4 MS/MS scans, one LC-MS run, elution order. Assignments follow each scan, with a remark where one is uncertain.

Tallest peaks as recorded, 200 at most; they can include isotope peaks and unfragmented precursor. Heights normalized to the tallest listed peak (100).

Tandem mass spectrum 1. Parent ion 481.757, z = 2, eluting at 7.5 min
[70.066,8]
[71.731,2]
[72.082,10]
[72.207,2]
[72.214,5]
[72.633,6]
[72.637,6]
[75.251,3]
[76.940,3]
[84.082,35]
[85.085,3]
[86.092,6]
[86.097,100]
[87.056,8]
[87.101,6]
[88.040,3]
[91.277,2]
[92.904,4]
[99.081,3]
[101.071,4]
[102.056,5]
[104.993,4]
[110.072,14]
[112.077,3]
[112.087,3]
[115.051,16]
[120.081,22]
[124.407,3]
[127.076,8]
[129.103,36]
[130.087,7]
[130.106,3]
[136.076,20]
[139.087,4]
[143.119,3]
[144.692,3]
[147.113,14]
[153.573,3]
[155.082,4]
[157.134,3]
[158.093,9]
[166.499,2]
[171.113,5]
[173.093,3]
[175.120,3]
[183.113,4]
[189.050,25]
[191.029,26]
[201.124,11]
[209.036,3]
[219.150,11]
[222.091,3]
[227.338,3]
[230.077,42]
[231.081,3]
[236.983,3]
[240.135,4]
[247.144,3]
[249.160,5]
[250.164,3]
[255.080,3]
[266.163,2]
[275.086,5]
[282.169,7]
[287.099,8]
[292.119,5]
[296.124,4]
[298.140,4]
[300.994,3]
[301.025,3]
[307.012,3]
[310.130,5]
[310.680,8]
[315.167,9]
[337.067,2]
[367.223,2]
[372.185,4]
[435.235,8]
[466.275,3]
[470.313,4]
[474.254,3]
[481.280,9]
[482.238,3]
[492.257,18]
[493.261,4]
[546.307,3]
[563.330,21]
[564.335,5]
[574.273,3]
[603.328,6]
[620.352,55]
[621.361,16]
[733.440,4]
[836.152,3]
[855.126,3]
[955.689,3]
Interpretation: GGDLGPYRK (0.90)
PTMs: none; Formula: C42H67N13O13; Theoretical neutral mass: 961.4981 Da; Species: Nitrospira moscoviensis
Annotated peaks:
| m/z | ion |
|---|---|
| 70.066 | immonium P |
| 84.082 | immonium K-NH3 |
| 85.085 | immonium K-NH3 isotope |
| 86.097 | immonium L/I |
| 87.056 | a2+ |
| 87.101 | immonium L/I isotope |
| 88.040 | immonium D |
| 112.087 | immonium R-NH3 |
| 115.051 | b2+ |
| 129.103 | y1-H2O+ |
| 130.087 | y1-NH3+ |
| 130.106 | y1-H2O+ isotope |
| 136.076 | immonium Y |
| 143.119 | LG-CO internal |
| 147.113 | y1+ |
| 155.082 | GP internal |
| 171.113 | LG internal |
| 230.077 | b3+ |
| 231.081 | b3+ isotope |
| 282.169 | y4++ |
| 310.680 | y5++ |
| 367.223 | y6++ |
| 466.275 | y3+ |
| 546.307 | y4-NH3+ |
| 563.330 | y4+ |
| 564.335 | y4+ isotope |
| 603.328 | y5-NH3+ |
| 620.352 | y5+ |
| 621.361 | y5+ isotope |
| 733.440 | y6+ |

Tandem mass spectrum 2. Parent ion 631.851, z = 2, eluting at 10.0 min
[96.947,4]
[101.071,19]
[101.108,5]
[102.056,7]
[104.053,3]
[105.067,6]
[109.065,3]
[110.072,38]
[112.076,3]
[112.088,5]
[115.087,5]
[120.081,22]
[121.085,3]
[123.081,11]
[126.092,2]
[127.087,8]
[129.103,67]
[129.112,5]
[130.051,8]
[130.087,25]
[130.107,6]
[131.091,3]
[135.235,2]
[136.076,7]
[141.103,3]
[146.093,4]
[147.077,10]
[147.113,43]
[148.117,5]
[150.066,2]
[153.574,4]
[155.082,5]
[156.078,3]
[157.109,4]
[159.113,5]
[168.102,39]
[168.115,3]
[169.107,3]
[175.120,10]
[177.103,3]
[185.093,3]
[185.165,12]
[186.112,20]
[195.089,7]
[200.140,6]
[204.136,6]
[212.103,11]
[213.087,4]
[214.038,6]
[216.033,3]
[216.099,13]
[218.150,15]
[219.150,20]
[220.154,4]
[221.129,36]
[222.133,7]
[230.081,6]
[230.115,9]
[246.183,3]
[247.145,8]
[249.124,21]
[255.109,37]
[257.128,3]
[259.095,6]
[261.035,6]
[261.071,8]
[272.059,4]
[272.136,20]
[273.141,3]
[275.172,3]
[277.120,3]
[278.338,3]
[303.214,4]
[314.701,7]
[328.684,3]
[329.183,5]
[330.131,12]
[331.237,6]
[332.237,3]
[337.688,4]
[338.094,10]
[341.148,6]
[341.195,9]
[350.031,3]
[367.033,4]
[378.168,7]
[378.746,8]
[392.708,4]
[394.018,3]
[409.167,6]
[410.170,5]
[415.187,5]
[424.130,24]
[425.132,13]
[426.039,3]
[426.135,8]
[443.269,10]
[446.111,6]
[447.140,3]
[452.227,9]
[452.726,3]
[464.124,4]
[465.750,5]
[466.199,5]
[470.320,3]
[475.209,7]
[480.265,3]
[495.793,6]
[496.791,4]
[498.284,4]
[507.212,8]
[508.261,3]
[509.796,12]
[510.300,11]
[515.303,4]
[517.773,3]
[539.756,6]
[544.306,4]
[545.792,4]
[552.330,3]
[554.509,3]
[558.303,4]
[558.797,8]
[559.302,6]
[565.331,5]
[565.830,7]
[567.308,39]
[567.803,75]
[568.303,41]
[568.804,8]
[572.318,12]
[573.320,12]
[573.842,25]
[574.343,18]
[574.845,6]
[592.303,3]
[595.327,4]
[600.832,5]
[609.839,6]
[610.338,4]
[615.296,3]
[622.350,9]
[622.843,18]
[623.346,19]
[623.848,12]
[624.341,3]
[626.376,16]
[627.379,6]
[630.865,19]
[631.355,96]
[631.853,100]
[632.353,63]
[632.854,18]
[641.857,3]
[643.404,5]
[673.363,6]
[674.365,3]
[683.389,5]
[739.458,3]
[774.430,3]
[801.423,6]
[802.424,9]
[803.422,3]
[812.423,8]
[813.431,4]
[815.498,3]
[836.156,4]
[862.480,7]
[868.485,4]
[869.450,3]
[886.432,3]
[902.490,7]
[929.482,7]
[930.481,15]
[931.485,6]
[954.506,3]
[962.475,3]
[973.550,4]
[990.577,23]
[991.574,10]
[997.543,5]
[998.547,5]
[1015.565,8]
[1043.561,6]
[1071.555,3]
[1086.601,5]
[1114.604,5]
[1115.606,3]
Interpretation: TFEELPSRRK (0.70); or another sequence or form (0.30)
Annotated peaks:
| m/z | ion |
|---|---|
| 101.108 | immonium K |
| 102.056 | immonium E |
| 112.088 | immonium R-NH3 |
| 120.081 | immonium F |
| 121.085 | immonium F isotope |
| 129.103 | y1-H2O+ |
| 130.087 | y1-NH3+ |
| 131.091 | y1-NH3+ isotope |
| 147.113 | y1+ |
| 148.117 | y1+ isotope |
| 221.129 | a2+ |
| 222.133 | a2+ isotope |
| 249.124 | b2+ |
| 303.214 | y2+ |
| 341.195 | PSR internal |
| 378.168 | b3+ |
| 378.746 | y6++ |
| 443.269 | y7++ |
| 507.212 | b4+ |
| 558.797 | b9++ |
| 559.302 | b9++ isotope |
| 572.318 | y9-H2O++ |
| 622.843 | precursor-H2O++ |
| 623.346 | precursor-H2O++ isotope |
| 623.848 | precursor-H2O++ 2nd isotope |
| 626.376 | y5-NH3+ |
| 627.379 | y5-NH3+ isotope |
| 631.853 | precursor++ |
| 632.353 | precursor++ isotope |
| 632.854 | precursor++ 2nd isotope |
| 643.404 | y5+ |
| 739.458 | y6-NH3+ |
| 997.543 | y8-NH3+ |
| 998.547 | y8-NH3+ isotope |
Likely also present: RGGSTITQQLAK, 2+, precursor 630.36. Ions: y2+ 218.150, y3+ 331.237, b7+ 673.363, b8+ 801.423, b9+ 929.482

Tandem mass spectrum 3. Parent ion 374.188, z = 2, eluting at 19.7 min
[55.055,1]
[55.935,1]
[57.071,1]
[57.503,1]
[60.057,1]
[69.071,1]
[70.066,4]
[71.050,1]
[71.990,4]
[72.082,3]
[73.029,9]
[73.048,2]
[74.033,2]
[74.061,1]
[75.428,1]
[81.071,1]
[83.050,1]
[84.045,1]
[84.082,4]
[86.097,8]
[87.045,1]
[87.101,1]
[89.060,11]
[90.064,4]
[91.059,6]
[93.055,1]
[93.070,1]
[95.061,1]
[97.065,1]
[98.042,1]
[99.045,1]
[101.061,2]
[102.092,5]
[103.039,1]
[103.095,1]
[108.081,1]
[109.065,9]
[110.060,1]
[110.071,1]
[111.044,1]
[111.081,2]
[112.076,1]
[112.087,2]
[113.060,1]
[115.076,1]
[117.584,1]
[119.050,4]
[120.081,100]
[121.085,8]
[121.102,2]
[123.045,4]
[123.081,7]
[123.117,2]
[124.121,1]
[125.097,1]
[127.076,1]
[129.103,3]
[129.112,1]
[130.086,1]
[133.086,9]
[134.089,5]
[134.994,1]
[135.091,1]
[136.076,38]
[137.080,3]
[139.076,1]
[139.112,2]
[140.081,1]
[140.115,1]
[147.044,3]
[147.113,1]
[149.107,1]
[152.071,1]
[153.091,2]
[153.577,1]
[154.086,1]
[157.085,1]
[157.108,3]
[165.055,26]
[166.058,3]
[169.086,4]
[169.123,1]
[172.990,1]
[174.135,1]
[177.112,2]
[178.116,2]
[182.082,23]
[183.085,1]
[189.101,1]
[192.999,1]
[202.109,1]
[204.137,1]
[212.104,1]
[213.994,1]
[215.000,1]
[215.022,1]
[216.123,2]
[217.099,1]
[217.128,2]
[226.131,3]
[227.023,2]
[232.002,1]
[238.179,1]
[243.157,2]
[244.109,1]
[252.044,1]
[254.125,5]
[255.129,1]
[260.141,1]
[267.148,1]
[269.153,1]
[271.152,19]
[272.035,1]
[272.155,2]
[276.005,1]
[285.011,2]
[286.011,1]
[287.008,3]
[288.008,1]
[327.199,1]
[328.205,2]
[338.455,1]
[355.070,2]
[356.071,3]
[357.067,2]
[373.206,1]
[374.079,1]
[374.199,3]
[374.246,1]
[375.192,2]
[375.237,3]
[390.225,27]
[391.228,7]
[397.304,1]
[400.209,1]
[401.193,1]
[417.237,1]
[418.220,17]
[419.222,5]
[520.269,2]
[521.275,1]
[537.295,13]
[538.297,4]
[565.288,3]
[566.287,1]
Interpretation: no peptide assigned

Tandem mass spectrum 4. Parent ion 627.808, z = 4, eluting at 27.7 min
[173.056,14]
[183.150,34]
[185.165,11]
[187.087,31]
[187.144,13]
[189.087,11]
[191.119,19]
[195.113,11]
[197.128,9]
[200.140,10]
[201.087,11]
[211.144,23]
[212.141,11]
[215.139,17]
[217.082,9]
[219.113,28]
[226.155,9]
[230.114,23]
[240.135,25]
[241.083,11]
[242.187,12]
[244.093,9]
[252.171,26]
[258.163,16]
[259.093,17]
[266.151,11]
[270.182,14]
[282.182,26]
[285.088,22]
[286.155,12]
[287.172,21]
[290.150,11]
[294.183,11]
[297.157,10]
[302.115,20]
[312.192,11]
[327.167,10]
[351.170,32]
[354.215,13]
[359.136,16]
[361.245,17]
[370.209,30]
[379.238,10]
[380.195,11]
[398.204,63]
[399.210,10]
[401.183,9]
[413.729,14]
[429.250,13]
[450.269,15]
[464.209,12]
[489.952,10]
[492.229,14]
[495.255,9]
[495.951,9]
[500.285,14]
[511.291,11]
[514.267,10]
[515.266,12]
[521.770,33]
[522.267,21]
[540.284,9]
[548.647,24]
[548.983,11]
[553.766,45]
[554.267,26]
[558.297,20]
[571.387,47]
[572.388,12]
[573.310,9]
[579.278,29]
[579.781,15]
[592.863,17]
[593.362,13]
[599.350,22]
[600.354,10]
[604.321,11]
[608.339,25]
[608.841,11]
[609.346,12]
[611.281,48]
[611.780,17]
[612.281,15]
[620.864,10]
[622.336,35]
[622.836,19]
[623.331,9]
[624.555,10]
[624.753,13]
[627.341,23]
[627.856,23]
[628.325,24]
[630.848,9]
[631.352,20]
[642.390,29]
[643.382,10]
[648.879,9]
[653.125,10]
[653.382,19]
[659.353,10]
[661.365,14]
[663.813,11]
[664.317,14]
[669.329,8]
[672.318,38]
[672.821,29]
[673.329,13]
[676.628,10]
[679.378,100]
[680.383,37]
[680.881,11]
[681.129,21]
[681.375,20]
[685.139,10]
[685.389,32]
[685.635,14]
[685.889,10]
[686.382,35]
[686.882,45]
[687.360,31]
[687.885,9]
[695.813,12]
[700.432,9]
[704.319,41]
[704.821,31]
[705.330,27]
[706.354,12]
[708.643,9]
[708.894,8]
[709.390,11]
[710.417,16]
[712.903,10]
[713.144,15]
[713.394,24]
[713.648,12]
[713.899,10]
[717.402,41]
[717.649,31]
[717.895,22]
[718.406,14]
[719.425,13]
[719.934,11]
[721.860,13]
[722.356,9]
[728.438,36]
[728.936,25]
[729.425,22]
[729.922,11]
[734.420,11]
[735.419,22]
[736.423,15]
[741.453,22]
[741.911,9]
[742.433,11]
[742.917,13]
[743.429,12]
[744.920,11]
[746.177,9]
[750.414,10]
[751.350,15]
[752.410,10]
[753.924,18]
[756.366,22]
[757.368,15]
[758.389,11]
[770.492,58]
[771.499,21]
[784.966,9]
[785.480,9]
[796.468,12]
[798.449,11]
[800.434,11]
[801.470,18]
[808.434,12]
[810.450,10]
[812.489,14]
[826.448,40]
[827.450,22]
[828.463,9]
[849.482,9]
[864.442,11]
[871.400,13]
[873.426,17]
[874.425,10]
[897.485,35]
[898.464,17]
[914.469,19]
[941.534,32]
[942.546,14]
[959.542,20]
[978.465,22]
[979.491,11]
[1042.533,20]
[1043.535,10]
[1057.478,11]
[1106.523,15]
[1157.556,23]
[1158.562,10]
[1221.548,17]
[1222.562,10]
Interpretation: unknown
Seems to contain ions of: LGVHQSLWGTTEPLTLK, 3+, precursor 627.35. Ions: b3+ 270.182, y3+ 361.245, b7+ 735.419, y7+ 801.470, y9+ 959.542

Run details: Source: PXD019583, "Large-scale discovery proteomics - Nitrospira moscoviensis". This one is from Nitrospira moscoviensis. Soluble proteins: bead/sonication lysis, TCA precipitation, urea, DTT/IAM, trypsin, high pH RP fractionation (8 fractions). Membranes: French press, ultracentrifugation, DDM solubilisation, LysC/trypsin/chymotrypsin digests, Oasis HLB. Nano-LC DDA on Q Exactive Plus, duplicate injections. Digestion was done with trypsin.